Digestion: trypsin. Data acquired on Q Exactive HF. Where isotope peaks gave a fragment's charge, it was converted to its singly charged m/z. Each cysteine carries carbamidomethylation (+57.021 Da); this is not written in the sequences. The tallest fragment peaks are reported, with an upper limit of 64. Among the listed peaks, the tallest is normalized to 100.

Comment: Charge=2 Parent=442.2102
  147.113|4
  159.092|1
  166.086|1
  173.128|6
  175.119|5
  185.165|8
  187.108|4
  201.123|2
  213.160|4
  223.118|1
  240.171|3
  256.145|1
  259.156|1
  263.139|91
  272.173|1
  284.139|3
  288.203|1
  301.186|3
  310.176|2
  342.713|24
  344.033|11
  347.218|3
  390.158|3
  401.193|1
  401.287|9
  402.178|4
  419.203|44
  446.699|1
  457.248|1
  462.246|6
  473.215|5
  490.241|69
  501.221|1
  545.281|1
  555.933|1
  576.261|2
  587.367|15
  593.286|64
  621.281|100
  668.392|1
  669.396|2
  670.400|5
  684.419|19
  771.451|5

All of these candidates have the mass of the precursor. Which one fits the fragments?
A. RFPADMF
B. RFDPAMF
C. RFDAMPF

Selected: C, RFDAMPF.

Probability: 90%
Peak identities: 166.086 = y1, 263.139 = y2, 401.193 = b3-H2O, 402.178 = b3-NH3, 419.203 = b3, 462.246 = a4, 473.215 = b4-NH3, 490.241 = b4, 593.286 = a5, 621.281 = b5